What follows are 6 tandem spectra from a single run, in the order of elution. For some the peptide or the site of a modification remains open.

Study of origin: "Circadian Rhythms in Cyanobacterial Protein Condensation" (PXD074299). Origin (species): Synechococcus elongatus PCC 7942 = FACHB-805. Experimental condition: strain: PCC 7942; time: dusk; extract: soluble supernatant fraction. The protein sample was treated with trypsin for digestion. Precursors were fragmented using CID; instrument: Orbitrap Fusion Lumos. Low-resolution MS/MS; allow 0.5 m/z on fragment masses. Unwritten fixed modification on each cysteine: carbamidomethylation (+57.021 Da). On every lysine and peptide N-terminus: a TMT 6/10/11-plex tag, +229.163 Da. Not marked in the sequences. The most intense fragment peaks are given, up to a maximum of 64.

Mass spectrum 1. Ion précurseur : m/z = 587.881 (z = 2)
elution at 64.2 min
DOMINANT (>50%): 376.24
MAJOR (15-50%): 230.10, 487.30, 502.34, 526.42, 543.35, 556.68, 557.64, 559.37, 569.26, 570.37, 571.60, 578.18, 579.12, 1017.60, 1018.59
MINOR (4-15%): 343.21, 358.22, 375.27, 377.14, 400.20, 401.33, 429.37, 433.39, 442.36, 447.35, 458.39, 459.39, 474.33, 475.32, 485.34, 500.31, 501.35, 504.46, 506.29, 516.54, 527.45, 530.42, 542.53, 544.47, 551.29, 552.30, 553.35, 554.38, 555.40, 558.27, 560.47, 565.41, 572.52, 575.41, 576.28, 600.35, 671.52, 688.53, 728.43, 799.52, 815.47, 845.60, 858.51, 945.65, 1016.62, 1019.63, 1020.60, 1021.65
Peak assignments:
376.24: y1
447.35: y2
575.41: y3
688.53: y4
401.33: y5^2+
858.51: y6
487.30: b3
600.35: b4
728.43: b5
799.52: b6
358.22: y1-H2O
429.37: y2-H2O
671.52: y4-NH3
459.39: a3
579.12: p-H2O^2+
377.14: y1 isotope
Possible identities:
  SGLLQAK | 99%
Monoisotopic mass: 1173.7487 Da
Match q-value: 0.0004

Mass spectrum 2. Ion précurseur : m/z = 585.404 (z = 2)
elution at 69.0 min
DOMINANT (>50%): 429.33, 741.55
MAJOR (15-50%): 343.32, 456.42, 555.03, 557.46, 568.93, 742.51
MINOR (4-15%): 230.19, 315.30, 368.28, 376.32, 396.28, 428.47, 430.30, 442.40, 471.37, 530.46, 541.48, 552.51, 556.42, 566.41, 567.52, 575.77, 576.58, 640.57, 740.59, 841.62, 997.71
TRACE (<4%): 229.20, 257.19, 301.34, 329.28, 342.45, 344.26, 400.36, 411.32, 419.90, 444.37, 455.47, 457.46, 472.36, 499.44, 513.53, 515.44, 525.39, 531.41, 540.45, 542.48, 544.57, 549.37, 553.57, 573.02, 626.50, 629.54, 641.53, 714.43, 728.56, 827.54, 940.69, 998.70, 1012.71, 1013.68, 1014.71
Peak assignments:
376.32: y1
530.46: y3
629.54: y4
315.30: y4^2+
728.56: y5
841.62: y6
329.28: b1
442.40: b2
541.48: b3
640.57: b4
301.34: a1
576.58: p-H2O^2+
531.41: y3 isotope
542.48: b3 isotope
641.53: b4 isotope
Possible identities:
  VIVVPGK | 90%
Monoisotopic mass: 1168.7949 Da
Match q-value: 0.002

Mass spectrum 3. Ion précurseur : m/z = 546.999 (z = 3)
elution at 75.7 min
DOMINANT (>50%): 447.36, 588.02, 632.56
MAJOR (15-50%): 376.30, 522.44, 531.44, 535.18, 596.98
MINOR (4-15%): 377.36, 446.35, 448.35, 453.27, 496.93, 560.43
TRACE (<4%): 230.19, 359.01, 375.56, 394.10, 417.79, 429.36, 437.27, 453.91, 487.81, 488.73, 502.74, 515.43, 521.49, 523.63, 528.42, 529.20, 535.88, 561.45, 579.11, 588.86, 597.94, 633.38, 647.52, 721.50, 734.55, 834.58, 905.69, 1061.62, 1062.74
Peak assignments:
376.30: y1
447.36: y2
560.43: y3
417.79: b6^2+
453.27: b7^2+
496.93: b8^2+
596.98: b10^2+
632.56: b11^2+
429.36: y2-H2O
487.81: b8-H2O^2+
1061.62: b9-H2O
531.44: b9-H2O^2+
588.02: b10-H2O^2+
377.36: y1 isotope
448.35: y2 isotope
561.45: y3 isotope
1062.74: b9-H2O isotope
Possible identities:
  ISGAYIASSLAK | 99%
Monoisotopic mass: 1637.9758 Da
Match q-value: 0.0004
From protein: Branched-chain-amino-acid aminotransferase (ilvE, Q31PG0)
Location: 157-168

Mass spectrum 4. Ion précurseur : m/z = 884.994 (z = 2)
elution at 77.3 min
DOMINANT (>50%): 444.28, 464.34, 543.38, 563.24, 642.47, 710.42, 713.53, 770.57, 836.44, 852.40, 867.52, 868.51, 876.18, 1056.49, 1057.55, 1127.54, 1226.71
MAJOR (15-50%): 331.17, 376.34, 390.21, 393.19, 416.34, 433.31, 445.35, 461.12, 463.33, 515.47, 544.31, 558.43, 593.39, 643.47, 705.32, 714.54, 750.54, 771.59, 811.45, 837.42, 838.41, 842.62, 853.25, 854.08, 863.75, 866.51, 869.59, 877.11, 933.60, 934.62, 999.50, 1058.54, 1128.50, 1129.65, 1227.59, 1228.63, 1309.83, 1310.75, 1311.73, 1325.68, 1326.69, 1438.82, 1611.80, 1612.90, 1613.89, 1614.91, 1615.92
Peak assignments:
376.34: y1
433.31: y2
593.39: y3
836.44: y5
999.50: y6
1056.49: y7
1127.54: y8
1226.71: y9
1325.68: y10
1438.82: y11
331.17: b1
444.28: b2
543.38: b3
642.47: b4
713.53: b5
770.57: b6
933.60: b7
515.47: a3
416.34: a2 or y2-NH3
876.18: p-H2O^2+
445.35: b2 isotope
544.31: b3 isotope
643.47: b4 isotope
714.54: b5 isotope
771.59: b6 isotope
837.42: y5 isotope
934.62: b7 isotope
1057.55: y7 isotope
1128.50: y8 isotope
1227.59: y9 isotope
1326.69: y10 isotope
Possible identities:
  TIVVAGYGWCGK | 99%
Monoisotopic mass: 1767.9748 Da
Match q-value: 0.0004

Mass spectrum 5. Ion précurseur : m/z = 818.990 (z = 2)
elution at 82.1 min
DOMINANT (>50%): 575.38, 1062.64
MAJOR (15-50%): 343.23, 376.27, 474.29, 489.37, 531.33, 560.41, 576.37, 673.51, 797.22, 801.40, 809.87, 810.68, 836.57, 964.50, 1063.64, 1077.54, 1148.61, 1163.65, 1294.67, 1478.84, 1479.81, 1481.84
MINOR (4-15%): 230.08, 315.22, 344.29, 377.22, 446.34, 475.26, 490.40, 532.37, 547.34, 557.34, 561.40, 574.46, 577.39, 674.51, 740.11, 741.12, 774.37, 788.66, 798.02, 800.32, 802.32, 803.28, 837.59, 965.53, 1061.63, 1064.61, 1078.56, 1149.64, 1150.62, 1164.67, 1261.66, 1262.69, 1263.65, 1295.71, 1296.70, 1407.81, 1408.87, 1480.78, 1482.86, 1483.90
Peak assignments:
376.27: y1
489.37: y2
560.41: y3
673.51: y4
836.57: y5
1062.64: y7
1163.65: y8
1294.67: y9
343.23: b1
474.29: b2
575.38: b3
801.40: b5
964.50: b6
1077.54: b7
1148.61: b8
1261.66: b9
557.34: b3-H2O
315.22: a1
446.34: a2
547.34: a3
809.87: p-H2O^2+
377.22: y1 isotope
475.26: b2 isotope
490.40: y2 isotope
561.40: y3 isotope
576.37: b3 isotope
674.51: y4 isotope
802.32: b5 isotope
837.59: y5 isotope
1063.64: y7 isotope
1078.56: b7 isotope
1149.64: b8 isotope
1164.67: y8 isotope
1262.69: b9 isotope
1295.71: y9 isotope
Possible identities:
  LMTPEYIALK | 99%
Monoisotopic mass: 1635.9675 Da
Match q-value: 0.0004
From protein: Magnesium transporter MgtE (Synpcc7942_1269, Q31NS0)
Location: 151-160

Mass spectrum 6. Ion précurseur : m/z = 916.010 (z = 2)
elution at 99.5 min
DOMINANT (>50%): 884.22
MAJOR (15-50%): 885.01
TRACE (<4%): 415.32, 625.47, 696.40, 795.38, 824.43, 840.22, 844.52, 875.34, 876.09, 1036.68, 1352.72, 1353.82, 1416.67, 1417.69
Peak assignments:
795.38: y7
1416.67: y13
415.32: b2
625.47: b4
696.40: b5
824.43: b6
1036.68: b8
1417.69: y13 isotope
Possible identities:
  ANPLAQVLSAAM[Oxidation]MLR | 45%
  ANPLAQVLSAAMM[Oxidation]LR | 45%
Same sequence; the site is what is uncertain.
From protein: 3-isopropylmalate dehydrogenase (leuB, Q31N34)
Location: 295-309